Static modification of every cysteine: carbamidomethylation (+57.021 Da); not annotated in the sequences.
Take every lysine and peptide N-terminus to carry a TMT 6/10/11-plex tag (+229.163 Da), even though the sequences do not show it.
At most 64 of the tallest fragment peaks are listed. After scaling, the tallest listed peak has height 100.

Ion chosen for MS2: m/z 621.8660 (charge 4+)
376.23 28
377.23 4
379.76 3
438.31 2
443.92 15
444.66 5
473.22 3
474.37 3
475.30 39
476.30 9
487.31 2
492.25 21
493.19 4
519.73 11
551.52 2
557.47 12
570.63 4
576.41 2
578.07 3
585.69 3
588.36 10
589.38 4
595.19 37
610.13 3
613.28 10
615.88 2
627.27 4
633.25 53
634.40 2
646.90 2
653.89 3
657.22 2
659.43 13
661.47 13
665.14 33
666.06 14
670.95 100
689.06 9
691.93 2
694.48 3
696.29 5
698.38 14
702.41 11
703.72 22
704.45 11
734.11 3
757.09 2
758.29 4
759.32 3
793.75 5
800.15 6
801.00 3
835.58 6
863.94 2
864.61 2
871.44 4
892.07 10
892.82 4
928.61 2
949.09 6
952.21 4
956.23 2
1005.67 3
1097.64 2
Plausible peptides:
1) FDEHQSKPEILNLVK, firm
Elemental formula: C105[13C]12H189N24[15N]3O31
Theoretical neutral mass: 2483.4356 Da
Bond coverage: 10 of 14
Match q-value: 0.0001
From protein: Collagen alpha-3(VI) chain (COL6A3, P12111)
Location: 890-904
Stretches of unproven order: F1-D2, E3-H4, S6-K7, P8-E9
Assignments: 376.23 (y1) | 443.92 (b5++) | 475.30 (y2) | 476.30 (y2 isotope) | 492.25 (b2) | 493.19 (b2 isotope) | 519.73 (b9+++) | 557.47 (b10+++) | 578.07 (y8++) | 588.36 (y3) | 589.38 (y3 isotope) | 595.19 (b11+++) | 633.25 (b12+++) | 665.14 (y13+++) | 670.95 (b13+++) | 702.41 (y4) | 703.72 (y14+++ or b14+++) | 758.29 (b4) | 759.32 (b4 isotope) | 800.15 (y10++) | 835.58 (b10++) | 863.94 (y11++) | 892.07 (b11++) | 928.61 (y6) | 949.09 (b12++) | 1005.67 (b13++)

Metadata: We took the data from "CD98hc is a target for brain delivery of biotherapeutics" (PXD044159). Sample organism: Homo sapiens. The study engineers an Fc-based transport vehicle binding CD98hc (SLC3A2) to carry antibodies across the blood-brain barrier, and characterises its kinetics and biodistribution in knock-in mice and cynomolgus monkeys. These runs are TMT-multiplexed proteomics of isolated brain vessels (capillaries), likely used to profile membrane transporter targets such as CD98hc at the blood-brain barrier. The runs are two TMT sets, each split into 8 high-pH fractions. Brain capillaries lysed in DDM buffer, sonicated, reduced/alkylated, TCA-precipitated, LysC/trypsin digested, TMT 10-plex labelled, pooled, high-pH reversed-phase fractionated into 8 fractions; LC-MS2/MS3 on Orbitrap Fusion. Enzyme: trypsin. How were the spectra acquired? On Orbitrap Fusion, using CID. Expect fragment mass errors of up to 0.5 m/z.